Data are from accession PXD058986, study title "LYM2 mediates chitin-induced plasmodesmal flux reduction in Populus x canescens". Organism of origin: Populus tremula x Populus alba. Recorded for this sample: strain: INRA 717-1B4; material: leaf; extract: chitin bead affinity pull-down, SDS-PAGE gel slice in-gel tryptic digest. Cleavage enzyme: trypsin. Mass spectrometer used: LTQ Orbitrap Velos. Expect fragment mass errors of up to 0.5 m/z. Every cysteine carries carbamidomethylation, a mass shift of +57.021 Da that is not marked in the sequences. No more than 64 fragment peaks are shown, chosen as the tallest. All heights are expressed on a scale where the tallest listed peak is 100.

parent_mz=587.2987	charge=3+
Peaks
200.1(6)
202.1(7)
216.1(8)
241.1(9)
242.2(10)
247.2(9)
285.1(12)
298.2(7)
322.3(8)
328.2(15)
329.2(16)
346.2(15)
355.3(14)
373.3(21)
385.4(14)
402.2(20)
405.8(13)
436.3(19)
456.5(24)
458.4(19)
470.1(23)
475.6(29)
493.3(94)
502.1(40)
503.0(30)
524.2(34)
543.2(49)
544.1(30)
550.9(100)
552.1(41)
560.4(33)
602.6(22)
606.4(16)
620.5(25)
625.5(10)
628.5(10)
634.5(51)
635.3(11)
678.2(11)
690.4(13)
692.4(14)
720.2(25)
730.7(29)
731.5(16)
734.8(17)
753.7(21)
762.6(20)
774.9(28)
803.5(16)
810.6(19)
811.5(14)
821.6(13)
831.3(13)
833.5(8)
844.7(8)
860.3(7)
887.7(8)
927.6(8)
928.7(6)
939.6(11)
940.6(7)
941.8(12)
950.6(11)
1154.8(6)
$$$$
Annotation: y2+ 322.3; y3+ 436.3; y4+ 493.3; y5+ 606.4; y7+ 810.6; y7++ 405.8; y8+ 939.6; y14++ 762.6; y15++ 831.3; b8+ 821.6; b9+ 950.6; b11+ 1154.8; b12++ 634.5; b14++ 720.2; b7-H2O+ 690.4; b12-H2O++ 625.5; y6+ or y14-H2O++ 753.7; y8+ 13C 940.6
Peptide matches:
1) VHPSSLSIEGM[+15.9949]LGNFR: secure
PTMs: oxidation on M11; Molecular formula: C76H122N22O24S; Intensity explained: 29%; Bonds covered: 8 of 15; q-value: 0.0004; Precursor neutral mass: 1758.874 Da